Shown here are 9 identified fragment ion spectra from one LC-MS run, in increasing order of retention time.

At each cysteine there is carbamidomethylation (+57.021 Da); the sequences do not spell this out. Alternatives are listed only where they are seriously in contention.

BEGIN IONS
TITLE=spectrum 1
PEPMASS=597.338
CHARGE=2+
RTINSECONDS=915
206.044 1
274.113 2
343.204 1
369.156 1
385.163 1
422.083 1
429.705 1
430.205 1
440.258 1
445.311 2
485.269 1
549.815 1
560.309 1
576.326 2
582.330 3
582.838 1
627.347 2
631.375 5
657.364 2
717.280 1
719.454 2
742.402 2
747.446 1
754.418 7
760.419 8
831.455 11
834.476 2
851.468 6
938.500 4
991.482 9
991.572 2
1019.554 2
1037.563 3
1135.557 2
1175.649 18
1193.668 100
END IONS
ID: RVSPPPISGGAR (confident, 99%)
Chemical formula: C51H88N18O15
Calculated mass: 1192.6677 Da
Order taken from the database: G9-A11
Matched peaks: 343.20 b3, 430.21 y5-NH3, 440.26 b4, 560.31 y6, 657.36 y7, 719.45 a7, 747.45 b7, 754.42 y8, 834.48 b8, 851.47 y9, 938.50 y10, 1019.55 b11, 1037.56 y11, 1193.67 parent

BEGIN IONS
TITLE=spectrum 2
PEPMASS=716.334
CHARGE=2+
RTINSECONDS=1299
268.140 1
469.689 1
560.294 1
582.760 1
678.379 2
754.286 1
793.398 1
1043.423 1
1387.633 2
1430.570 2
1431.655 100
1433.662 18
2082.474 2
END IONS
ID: (pyro)-QRPNCDTTSLTR (fairly confident, 90%)
Chemical formula: C56H94N20O22S
Calculated mass: 1430.6572 Da
Order taken from the database: Q1-R2, P3-C5, T7-S9, L10-R12
Matched peaks: 268.14 b2, 469.69 b8-H2O 2+, 560.29 y5-NH3, 582.76 y10 2+, 678.38 y6, 754.29 b6, 793.40 y7, 1043.42 b9, 1431.66 parent

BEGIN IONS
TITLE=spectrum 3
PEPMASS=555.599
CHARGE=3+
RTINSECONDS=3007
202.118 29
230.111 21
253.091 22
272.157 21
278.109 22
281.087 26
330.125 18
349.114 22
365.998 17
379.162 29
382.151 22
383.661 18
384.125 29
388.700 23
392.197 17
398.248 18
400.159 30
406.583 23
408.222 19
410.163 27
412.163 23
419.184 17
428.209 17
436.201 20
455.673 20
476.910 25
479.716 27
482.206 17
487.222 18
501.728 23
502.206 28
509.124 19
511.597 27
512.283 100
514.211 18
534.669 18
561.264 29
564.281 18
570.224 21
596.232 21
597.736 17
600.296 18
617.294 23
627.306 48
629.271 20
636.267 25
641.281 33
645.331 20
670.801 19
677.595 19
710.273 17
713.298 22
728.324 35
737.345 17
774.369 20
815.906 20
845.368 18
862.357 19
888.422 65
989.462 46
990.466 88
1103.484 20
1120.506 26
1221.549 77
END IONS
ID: TQTLTMTNFDHLDK (confident, 99%)
Chemical formula: C71H113N19O25S
Calculated mass: 1663.7876 Da
Order taken from the database: T1-Q2, T3-L4, H11-K14
Matched peaks: 202.12 a2, 230.11 b2, 400.16 internal FDH, 436.20 y7-NH3 2+, 512.28 y4, 627.31 y5, 774.37 y6, 888.42 y7, 989.46 y8, 1103.48 y9-NH3, 1120.51 y9, 1221.55 y10

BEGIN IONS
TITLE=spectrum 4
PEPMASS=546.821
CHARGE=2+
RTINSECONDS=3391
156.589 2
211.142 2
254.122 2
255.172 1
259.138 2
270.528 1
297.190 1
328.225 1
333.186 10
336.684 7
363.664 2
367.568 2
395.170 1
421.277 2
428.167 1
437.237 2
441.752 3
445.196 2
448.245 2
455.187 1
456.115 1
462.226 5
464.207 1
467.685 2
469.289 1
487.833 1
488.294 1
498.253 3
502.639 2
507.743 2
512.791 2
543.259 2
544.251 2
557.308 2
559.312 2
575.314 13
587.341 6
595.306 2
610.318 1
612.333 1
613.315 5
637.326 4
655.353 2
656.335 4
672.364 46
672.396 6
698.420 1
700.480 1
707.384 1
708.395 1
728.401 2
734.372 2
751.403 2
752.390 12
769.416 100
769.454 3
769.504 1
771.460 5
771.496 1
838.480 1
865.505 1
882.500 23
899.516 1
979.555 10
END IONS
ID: LPLPPLEGTR (confident, 99%)
Chemical formula: C50H85N13O14
Calculated mass: 1091.6339 Da
Order taken from the database: G8-R10
Matched peaks: 211.14 b2, 259.14 y2-NH3, 333.19 y3, 336.68 y6 2+, 421.28 b4, 437.24 internal PPLE, 441.75 y8 2+, 445.20 y4-NH3, 462.23 y4, 498.25 internal PLEGT, 557.31 y5-H2O, 575.31 y5, 595.31 internal PPLEGT, 672.36 y6, 751.40 y7-H2O, 752.39 y7-NH3, 769.42 y7, 882.50 y8, 979.56 y9

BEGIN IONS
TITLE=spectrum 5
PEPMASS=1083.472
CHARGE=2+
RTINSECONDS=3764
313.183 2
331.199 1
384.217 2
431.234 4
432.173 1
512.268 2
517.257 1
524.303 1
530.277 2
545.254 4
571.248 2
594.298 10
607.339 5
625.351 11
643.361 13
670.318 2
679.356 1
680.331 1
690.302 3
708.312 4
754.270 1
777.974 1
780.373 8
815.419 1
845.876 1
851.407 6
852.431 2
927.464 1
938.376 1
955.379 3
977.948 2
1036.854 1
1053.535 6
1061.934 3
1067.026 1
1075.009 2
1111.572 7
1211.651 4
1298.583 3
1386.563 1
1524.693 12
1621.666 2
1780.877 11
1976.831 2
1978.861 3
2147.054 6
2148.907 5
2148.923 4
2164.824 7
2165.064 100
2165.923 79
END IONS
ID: TSQDIYCSSCLAWYQQR (fairly confident, 90%)
Chemical formula: C92H136N26O31S2
Calculated mass: 2164.9306 Da
Order taken from the database: T1-D4, S9-L11, Q15-R17
Matched peaks: 431.23 y3, 432.17 b4, 517.26 a5, 545.25 b5, 594.30 y4, 690.30 b6-H2O, 708.31 b6, 780.37 y5, 851.41 y6, 955.38 b8, 1298.58 y10, 1386.56 b12, 1621.67 y12, 2165.92 parent

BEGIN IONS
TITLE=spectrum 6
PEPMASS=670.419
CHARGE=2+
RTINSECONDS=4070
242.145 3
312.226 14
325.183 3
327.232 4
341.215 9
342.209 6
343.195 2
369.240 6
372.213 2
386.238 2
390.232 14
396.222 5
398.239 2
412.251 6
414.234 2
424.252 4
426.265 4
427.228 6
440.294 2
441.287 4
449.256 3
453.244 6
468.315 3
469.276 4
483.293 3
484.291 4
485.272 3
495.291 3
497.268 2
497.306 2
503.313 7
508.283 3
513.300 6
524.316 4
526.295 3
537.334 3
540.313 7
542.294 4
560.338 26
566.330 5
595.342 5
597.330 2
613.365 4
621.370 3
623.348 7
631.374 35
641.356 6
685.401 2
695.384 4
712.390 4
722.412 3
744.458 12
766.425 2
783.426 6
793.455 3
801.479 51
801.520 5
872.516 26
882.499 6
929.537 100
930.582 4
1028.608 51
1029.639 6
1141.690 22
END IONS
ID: VVIVGAGIAGLTAAK (confident, 99%)
Chemical formula: C61H110N16O17
Calculated mass: 1338.8235 Da
Order taken from the database: T12-K15
Matched peaks: 312.23 b3, 341.22 internal IVGA, 343.20 internal AGLT, 390.23 y4, 468.32 b5, 503.31 y5, 560.34 y6, 613.37 y7-H2O, 631.37 y7, 744.46 y8, 801.48 y9, 872.52 y10, 929.54 y11, 1028.61 y12, 1141.69 y13

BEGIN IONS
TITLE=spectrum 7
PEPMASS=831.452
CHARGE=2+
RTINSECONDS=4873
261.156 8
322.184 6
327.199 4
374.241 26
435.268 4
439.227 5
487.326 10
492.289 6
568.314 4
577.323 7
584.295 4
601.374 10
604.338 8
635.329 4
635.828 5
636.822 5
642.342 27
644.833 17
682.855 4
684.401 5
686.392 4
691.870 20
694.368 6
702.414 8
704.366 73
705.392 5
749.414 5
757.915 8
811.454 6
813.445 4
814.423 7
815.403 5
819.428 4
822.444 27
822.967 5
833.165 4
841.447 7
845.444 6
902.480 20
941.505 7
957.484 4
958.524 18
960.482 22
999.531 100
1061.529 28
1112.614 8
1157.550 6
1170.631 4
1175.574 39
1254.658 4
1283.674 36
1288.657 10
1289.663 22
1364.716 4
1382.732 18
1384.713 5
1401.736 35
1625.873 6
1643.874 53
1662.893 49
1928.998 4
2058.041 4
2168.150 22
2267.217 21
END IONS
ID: FLILNTQQPDGLFR (confident, 99%)
Chemical formula: C77H120N20O21
Calculated mass: 1660.8937 Da
Order taken from the database: P9-D10, F13-R14
Matched peaks: 261.16 b2, 322.18 y2, 374.24 b3, 435.27 y3, 487.33 b4, 492.29 y4, 601.37 b5, 635.83 y11-H2O 2+, 644.83 y11 2+, 684.40 b6-H2O, 702.41 b6, 704.37 y6, 757.92 y13 2+, 813.45 b7-NH3, 814.42 y7-H2O, 815.40 y7-NH3, 822.44 parent-H2O 2+, 941.51 b8-NH3, 958.52 b8, 960.48 y8, 1061.53 y9, 1157.55 y10-H2O, 1175.57 y10, 1288.66 y11, 1384.71 y12-NH3, 1401.74 y12

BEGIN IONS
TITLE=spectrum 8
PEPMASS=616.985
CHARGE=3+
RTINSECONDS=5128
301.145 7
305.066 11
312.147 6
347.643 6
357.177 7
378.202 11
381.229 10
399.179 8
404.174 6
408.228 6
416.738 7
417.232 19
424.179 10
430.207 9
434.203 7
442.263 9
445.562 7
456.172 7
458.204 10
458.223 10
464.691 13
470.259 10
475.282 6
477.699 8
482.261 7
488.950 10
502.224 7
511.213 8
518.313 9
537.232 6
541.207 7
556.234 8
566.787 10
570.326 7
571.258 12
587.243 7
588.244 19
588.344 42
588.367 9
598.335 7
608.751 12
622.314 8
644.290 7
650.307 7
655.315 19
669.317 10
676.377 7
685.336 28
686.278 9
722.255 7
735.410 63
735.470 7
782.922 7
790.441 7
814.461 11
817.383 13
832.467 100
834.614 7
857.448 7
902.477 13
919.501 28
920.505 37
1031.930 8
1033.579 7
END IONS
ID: IDQLTDMISPFATQIR (fairly confident, 90%)
Chemical formula: C81H133N21O26S
Calculated mass: 1847.9451 Da
Order taken from the database: I1-Q3, T5-M7, A12-R16
Matched peaks: 357.18 b3, 408.23 y7-NH3 2+, 416.74 y7 2+, 442.26 a4, 458.22 internal DQLT, 470.26 b4, 570.33 y5-H2O, 588.34 y5, 669.32 b6-NH3, 735.41 y6, 814.46 y7-H2O, 817.38 b7, 832.47 y7, 902.48 y8-NH3, 919.50 y8

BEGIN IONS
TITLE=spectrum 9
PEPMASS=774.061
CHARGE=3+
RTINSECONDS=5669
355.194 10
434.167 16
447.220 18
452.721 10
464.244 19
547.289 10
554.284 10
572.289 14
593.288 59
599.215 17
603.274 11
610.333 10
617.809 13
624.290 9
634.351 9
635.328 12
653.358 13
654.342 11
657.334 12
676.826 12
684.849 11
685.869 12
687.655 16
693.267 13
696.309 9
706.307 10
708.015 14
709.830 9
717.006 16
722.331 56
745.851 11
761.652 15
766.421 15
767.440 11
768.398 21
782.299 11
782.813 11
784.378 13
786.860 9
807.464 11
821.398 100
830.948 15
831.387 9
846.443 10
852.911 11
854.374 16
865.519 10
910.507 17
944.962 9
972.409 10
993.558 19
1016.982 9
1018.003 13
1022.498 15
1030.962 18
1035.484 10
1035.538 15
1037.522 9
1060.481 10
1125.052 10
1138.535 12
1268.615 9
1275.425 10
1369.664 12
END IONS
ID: LPWNVGVLNYETLVEETTSR (fairly confident, 90%)
Chemical formula: C104H162N26O34
Calculated mass: 2319.1747 Da
Order taken from the database: L1-V5, G6-V7, L8-N9, Y10-E11, T12-L13, T17-R20
Matched peaks: 447.22 y4-NH3, 464.24 y4, 593.29 y5, 610.33 b5, 722.33 y6, 766.42 b7, 768.40 parent-NH3 3+, 821.40 y7, 993.56 b9, 1035.54 y9, 1268.62 b11-NH3, 1369.66 b12-NH3

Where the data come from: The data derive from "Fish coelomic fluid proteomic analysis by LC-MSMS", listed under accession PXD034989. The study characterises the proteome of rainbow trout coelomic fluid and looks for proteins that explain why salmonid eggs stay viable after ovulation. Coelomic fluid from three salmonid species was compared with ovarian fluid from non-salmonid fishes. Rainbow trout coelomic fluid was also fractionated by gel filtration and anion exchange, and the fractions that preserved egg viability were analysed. Proteins were cut into peptides with trypsin. The mass spectrometer was timsTOF Pro.